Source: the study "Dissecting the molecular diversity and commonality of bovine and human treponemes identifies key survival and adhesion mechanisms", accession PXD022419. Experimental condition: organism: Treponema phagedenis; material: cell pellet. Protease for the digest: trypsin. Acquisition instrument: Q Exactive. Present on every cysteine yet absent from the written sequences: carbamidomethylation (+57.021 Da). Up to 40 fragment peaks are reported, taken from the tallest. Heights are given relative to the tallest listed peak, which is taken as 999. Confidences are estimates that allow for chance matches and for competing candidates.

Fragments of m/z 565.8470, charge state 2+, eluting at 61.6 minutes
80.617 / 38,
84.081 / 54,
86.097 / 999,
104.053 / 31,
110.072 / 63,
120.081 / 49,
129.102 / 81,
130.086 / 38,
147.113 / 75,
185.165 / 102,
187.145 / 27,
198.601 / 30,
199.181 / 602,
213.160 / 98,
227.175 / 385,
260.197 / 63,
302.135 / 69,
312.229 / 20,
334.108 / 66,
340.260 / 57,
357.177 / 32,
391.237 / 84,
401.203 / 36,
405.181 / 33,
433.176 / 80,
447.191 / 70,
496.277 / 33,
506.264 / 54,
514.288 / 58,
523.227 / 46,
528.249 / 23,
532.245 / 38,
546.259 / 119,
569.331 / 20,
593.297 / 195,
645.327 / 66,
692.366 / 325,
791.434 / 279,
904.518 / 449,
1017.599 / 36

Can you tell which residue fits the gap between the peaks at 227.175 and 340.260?
The peaks are 113.085 apart, matching leucine or isoleucine (L/I) with residue mass 113.084.

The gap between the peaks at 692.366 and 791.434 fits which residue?
Gap of 99.068 observed, consistent with residue mass 99.068 for valine (V).

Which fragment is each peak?
ion	m/z
immonium K-NH3	84.081
immonium L/I	86.097
immonium M	104.053
y1-H2O	129.102
y1-NH3	130.086
y1	147.113
internal-LV-CO	185.165
a2	199.181
internal-LV	213.160
b2	227.175
y2	260.197
internal-VSD	302.135
internal-LVV	312.229
internal-SDM	334.108
b3	340.260
y3	391.237
internal-VVSD	401.203
internal-VSDM	433.176
internal-SDMI	447.191
y4	506.264
y5	593.297
y6	692.366
y7	791.434
y8	904.518
y9	1017.599

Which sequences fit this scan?
IILVVSDMIK 99%

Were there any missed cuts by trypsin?
Missed sites: 0.

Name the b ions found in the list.
b2 and b3.